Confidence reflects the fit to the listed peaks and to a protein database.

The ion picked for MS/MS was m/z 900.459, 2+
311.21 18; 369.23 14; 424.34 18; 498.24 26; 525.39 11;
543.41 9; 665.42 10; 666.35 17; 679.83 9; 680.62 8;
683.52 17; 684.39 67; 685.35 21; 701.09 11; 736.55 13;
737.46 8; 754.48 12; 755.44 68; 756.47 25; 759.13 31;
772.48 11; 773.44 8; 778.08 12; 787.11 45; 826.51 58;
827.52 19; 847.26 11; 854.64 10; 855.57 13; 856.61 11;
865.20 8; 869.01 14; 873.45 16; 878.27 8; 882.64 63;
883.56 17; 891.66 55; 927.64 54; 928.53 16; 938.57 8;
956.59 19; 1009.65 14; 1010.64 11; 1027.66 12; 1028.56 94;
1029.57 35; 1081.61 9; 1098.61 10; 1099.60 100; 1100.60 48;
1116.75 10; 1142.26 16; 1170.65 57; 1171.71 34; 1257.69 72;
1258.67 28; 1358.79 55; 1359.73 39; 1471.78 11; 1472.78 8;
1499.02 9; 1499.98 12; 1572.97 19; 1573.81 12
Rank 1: (+57.02)-GITITSAATTAAWEGHR
Confidence in the match: uncertain
Peak assignments: [(311.21, "b3-H2O"), (369.23, "y3"), (424.34, "b4-H2O"), (498.24, "y4"), (525.39, "b5-H2O"), (543.41, "b5"), (666.35, "y5-H2O"), (679.83, "y13^2"), (683.52, "b7-H2O"), (684.39, "y5"), (685.35, "y5 13C"), (736.55, "y14^2"), (754.48, "b8-H2O"), (755.44, "y6"), (756.47, "y6 13C"), (772.48, "b8"), (778.08, "y15-H2O^2"), (787.11, "y15^2"), (826.51, "y7"), (827.52, "y7 13C"), (855.57, "b9-H2O"), (873.45, "b9"), (891.66, "p-H2O^2"), (927.64, "y8"), (928.53, "y8 13C"), (956.59, "b10-H2O"), (1027.66, "b11-H2O"), (1028.56, "y9"), (1029.57, "y9 13C"), (1081.61, "y10-H2O"), (1098.61, "b12-H2O"), (1099.60, "y10"), (1100.60, "y10 13C"), (1116.75, "b12"), (1170.65, "y11"), (1171.71, "y11 13C"), (1257.69, "y12"), (1258.67, "y12 13C"), (1358.79, "y13"), (1359.73, "y13 13C"), (1471.78, "y14"), (1472.78, "y14 13C"), (1572.97, "y15"), (1573.81, "y15 13C")]

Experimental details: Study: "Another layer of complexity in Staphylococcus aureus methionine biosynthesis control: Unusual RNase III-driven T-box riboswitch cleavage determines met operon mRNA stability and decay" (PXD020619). Biological source: Staphylococcus aureus subsp. aureus str. Newman. Recorded for this sample: strain: Newman; material: cells; medium: chemically defined medium without methionine; treatment: methionine addition after methionine deprivation; dose: 10 mM methionine; time: 60 min after methionine addition; method: Orbitrap Elite, label-free. Digestion protease: trypsin. Ion dissociation was performed by CID. Fragment tolerance: 0.5 m/z.